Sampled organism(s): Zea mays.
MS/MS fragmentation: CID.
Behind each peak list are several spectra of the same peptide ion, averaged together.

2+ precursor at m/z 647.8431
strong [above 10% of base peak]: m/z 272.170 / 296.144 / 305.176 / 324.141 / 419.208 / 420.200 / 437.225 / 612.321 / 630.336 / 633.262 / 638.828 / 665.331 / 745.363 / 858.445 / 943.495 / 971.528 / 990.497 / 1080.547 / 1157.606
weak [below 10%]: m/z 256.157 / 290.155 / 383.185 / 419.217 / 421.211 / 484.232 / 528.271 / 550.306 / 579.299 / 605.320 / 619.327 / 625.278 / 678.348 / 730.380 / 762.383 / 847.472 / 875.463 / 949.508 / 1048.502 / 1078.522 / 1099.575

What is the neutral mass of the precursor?
Evaluating 2 × (m/z − 1.00728) gives 1293.672 Da.

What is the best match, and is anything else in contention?
HWILDPIDGTK [99%]

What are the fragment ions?
296.14 a2; 305.18 y3; 324.14 b2; 383.19 int PIDG; 419.22 b3-H2O; 420.20 y4; 421.21 y8-NH3²⁺; 437.23 b3; 484.23 int PIDGT; 528.27 int WILD; 550.31 b4; 612.32 y6-H2O; 630.34 y6; 638.83 precursor-H2O²⁺; 665.33 b5; 745.36 y7; 762.38 b6; 847.47 a7; 858.45 y8; 875.46 b7; 971.53 y9; 990.50 b8; 1157.61 y10